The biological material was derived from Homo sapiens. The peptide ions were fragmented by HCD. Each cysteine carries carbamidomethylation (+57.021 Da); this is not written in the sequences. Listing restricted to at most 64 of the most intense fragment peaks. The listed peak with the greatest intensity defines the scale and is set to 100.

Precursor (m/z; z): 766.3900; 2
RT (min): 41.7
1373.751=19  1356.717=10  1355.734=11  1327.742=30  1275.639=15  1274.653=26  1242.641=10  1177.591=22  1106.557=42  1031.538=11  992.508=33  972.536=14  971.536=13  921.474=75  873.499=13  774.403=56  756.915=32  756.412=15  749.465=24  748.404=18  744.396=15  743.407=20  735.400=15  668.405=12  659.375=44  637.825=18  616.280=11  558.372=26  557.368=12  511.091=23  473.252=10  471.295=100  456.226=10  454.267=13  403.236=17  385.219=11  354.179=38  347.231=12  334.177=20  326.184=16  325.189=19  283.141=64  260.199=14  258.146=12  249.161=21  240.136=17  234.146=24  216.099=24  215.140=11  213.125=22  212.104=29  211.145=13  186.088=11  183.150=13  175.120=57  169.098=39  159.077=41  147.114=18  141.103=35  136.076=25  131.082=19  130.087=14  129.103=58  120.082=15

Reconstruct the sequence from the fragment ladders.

The 2+ precursor at m/z 766.3900 corresponds to a neutral mass of 1530.765 Da.

y fragments, read from the C-terminus, starting with one water and one proton (19.018):
y1 147.114: +128.096 = K
y2 260.199: +113.085 = L/I
y4 471.295: +211.096 = a mass that would fit N + P
y6 659.375: +188.080 = a mass that would fit G + M, or S + T
y7 774.403: +115.028 = D
y8 921.474: +147.071 = F
y9 992.508: +71.034 = A
y10 1106.557: +114.049 = N
y11 1177.591: +71.034 = A
y12 1274.653: +97.062 = P
MH+ exceeds the last y ion by 257.12, corresponding to a mass that would fit A + W, or E + K, or E + Q

b-ion ladder, read starting at the N-terminus, from a single proton (1.007):
b2 159.077: +158.070 = a mass that would fit A + S, or G + T
b3 258.146: +99.069 = V

These singly charged ions give only part of the sequence: [158.070]VPANAFD[188.080][211.096]LK. Each L may be isoleucine.

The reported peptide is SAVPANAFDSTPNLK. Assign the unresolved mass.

158.070: SA, 158.069 by calculation
188.080: ST, 188.080 by calculation
211.096: PN, 211.096 by calculation
Whole peptide: calculated 1530.768 Da, measured 1530.765.

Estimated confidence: 90%
Assigned peaks: 471.295 y4+; 921.474 y8+; 283.141 internal PAN; 129.103 y1-H2O+; 774.403 y7+; 659.375 y6+; 1106.557 y10+; 159.077 b2+; 354.179 internal PANA; 992.508 y9+; 1274.653 y12+; 1177.591 y11+; 131.082 a2+; 325.189 internal PNL; 637.825 y12++; 147.114 y1+; 240.136 b3-H2O+; 120.082 imm F; 260.199 y2+; 130.087 y1-NH3+; 454.267 y4-NH3+; 258.146 b3+; 616.280 internal PANAFD